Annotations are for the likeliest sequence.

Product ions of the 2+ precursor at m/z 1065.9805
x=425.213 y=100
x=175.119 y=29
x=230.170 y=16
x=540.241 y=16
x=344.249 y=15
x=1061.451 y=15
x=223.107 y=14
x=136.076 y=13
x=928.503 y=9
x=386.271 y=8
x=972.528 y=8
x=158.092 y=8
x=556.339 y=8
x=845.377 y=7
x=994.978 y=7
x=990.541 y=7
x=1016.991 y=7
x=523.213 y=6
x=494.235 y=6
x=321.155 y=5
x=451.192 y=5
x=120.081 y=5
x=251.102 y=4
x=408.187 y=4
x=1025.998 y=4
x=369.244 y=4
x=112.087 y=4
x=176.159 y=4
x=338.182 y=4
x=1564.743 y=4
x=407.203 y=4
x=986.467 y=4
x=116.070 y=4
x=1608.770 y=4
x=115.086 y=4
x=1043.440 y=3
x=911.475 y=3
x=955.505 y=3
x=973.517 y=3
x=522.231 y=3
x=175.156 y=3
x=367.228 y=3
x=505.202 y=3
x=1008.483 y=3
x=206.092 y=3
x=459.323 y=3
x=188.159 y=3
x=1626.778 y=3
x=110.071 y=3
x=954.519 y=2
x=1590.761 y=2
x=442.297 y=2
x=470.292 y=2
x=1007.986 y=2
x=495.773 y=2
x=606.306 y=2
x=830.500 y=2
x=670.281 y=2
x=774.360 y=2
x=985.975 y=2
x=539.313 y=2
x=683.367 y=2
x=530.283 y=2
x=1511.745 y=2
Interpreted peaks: 175.119 y_1 +R | 338.182 y_2 +Y | 425.213 y_3 +S | 540.241 y_4 +N(deam) | 386.271 b_1 +(tmt)-R | 990.541 b_7 | 158.092 y_1-NH3 | 321.155 y_2-NH3 | 407.203 y_3-H2O | 408.187 y_3-NH3 | 522.231 y_4-H2O | 523.213 y_4-NH3 | 670.281 y_5-NH3 | 1043.440 y_9-H3PO4 | 470.292 b_2-NH3 | 556.339 b_3-H2O | 972.528 b_7-H2O | 973.517 b_7-NH3 | 530.283 b_8-H2O^2 | 1608.770 b_13-H3PO4 | 459.323 a_2 | 1016.991 p-H3PO4^2 | 223.107 int. SY-CO | 251.102 int. SY | 112.087 imm(R-NH3) | 120.081 imm(F) | 136.076 imm(Y) | 230.170 tag ion
Putative peptide: (tmt)-RTSSTLDSEGT(ph)FN(deam)SYR
Estimated confidence: high, 85%
Chemical formula: C83[13C]4H137N23[15N]O36P
Intensity explained: 67%
Backbone bonds with an ion: 6 of 15
Taxon: Homo sapiens

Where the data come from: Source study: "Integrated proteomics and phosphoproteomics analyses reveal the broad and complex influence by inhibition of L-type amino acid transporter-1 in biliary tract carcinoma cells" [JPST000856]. The sample comes from Homo sapiens. Conditions of this sample: strain: KKU-213; material: biliary tract cancer cells; extract: IMAC phosphopeptide enrichment. Cleavage enzyme: trypsin. The measurements were made on Q Exactive.